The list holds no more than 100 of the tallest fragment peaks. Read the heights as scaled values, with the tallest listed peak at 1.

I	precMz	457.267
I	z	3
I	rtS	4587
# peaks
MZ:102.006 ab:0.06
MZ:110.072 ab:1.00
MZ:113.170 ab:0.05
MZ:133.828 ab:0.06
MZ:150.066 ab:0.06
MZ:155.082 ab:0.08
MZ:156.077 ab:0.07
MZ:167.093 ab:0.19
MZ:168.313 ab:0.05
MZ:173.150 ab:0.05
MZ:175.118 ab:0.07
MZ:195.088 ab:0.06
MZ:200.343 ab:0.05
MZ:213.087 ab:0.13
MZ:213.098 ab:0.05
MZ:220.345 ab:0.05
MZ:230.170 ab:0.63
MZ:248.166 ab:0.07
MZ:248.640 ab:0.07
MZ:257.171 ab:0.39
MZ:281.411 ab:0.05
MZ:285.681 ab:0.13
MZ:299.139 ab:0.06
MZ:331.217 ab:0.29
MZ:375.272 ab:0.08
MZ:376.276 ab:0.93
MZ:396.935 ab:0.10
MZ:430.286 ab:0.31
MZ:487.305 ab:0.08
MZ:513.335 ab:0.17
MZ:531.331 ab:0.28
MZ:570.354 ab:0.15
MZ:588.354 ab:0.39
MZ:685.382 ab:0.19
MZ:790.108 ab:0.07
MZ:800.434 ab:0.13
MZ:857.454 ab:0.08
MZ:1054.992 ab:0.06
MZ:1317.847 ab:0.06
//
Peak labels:
376.276,y1+ +K[+229.1629]
513.335,y2+ +H
257.171,y2++
570.354,y3+ +G
285.681,y3++
685.382,y4+ +D
331.217,b1+ +[+229.1629]-T
430.286,b2+ +V
531.331,b3+ +T
588.354,b4+ +G
800.434,b6+ +PD
857.454,b7+ +G
155.082,int(GP)
167.093,int(GH-CO)
195.088,int(GH)
213.087,int(PD)
110.072,H immonium
230.170,cleaved tag
Peptide matches:
  [+229.1629]-TVTGPDGHK[+229.1629] 99%
Chemical formula: C54[13C]8H102N14[15N]2O18
Monoisotopic mass: 1368.7767 Da
Backbone bonds with an ion: 8 of 8
Measured neutral mass: 1368.779 Da
Stretches of unproven order: none

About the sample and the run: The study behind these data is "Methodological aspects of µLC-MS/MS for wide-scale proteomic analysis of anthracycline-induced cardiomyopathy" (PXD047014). Sample from Oryctolagus cuniculus. Protease: trypsin. The fragmentation method was HCD, and the measurements were made on Q Exactive.